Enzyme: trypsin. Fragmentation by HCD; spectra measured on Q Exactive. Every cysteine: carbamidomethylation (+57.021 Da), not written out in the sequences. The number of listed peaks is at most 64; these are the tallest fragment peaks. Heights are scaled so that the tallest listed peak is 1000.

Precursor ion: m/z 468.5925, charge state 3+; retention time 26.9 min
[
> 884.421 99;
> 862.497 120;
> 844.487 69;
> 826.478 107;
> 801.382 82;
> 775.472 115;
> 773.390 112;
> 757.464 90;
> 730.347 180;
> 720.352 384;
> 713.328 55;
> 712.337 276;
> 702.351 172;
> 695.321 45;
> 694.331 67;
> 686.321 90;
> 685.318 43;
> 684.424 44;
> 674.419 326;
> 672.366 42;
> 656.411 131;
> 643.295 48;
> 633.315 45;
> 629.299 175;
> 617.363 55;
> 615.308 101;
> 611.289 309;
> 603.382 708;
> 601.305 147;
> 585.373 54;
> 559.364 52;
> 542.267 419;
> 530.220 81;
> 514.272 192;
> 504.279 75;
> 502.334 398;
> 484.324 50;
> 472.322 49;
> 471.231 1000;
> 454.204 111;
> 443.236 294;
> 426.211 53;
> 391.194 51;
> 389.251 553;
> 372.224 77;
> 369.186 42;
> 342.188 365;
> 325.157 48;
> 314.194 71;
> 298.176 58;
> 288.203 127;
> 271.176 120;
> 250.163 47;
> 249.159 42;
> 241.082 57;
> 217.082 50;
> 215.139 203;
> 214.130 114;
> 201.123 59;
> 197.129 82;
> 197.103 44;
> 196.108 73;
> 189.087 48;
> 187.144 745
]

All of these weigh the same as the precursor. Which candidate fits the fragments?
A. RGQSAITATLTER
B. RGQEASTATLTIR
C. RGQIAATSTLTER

B, which is RGQEASTATLTIR.

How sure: high, 99%
Matched peaks: 288.203 = y2, 389.251 = y3, 502.334 = y4, 603.382 = y5, 674.419 = y6, 775.472 = y7, 862.497 = y8, 214.130 = b2, 342.188 = b3, 471.231 = b4, 542.267 = b5, 629.299 = b6, 730.347 = b7, 801.382 = b8, 271.176 = y2-NH3, 372.224 = y3-NH3, 484.324 = y4-H2O, 585.373 = y5-H2O, 656.411 = y6-H2O, 844.487 = y8-H2O, 197.103 = b2-NH3, 454.204 = b4-NH3, 611.289 = b6-H2O, 712.337 = b7-H2O, 884.421 = b9-H2O, 314.194 = a3, 443.236 = a4, 514.272 = a5, 601.305 = a6, 702.351 = a7, 773.390 = a8, 187.144 = int TL-CO, 189.087 = int ST, 197.129 = int TL-H2O, 215.139 = int TL